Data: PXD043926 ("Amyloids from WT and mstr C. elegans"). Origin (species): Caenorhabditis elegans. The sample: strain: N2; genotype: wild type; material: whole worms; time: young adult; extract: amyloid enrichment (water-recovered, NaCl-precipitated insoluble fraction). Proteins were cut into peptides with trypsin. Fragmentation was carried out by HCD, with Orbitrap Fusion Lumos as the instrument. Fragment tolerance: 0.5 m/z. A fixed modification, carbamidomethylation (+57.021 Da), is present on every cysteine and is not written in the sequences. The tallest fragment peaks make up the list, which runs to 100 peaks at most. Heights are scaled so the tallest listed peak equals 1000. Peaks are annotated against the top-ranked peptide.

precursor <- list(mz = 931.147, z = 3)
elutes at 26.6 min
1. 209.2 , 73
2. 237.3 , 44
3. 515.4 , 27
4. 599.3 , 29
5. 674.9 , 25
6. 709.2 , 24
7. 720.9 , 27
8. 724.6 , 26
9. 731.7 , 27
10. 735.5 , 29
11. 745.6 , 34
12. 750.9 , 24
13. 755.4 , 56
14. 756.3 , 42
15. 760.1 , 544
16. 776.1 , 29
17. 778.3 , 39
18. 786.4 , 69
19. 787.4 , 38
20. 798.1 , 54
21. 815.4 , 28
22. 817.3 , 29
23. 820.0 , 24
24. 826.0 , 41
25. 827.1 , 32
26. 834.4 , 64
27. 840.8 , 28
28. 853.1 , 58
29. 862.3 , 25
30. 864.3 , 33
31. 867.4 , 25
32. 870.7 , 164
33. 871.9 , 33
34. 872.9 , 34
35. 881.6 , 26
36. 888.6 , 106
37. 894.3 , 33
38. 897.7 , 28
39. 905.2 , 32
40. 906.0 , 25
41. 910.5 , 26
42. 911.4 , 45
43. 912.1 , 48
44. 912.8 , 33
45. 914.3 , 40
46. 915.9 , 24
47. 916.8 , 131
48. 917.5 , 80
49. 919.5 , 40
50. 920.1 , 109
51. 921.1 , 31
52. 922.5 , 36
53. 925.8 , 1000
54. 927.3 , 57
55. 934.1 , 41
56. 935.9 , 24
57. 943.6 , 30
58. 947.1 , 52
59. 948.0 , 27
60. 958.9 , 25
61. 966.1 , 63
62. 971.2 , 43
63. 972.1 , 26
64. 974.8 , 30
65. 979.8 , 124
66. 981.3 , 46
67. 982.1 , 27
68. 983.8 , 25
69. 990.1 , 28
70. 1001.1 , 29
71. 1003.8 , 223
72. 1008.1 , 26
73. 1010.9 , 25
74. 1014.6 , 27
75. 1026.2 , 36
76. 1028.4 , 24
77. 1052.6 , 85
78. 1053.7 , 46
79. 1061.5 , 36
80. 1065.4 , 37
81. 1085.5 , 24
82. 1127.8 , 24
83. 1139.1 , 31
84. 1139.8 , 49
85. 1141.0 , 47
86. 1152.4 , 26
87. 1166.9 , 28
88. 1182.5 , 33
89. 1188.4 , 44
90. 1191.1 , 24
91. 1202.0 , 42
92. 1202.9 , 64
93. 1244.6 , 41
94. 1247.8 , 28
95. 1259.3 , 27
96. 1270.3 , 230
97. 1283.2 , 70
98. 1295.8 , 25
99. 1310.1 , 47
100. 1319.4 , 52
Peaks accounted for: 834.4 y_7, 1052.6 y_9, 1003.8 y_19^2, 760.1 y_21^3, 237.3 b_2, 786.4 b_6, 870.7 b_16^2, 979.8 b_18^2, 209.2 a_2, 787.4 b_6 M+1, 1053.7 y_9 M+1
Plausible peptides: {"HVYDRDLAAVGVGRTEAFPNYALTR": "very strong, 99%"}
Modifications: none
Formula: C124H191N37O37
Calculated mass: 2790.4202 Da
Explained intensity: 25%
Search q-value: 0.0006
Protein match: Cytochrome b-c1 complex subunit 1, mitochondrial (ucr-1, P98080)
Residues: 439-463
Neutral mass: 2790.419 Da
Residues whose order the peaks leave open: H1-V2, Y3-D4, R5-D6, L7-E16, A17-F18, P19-R25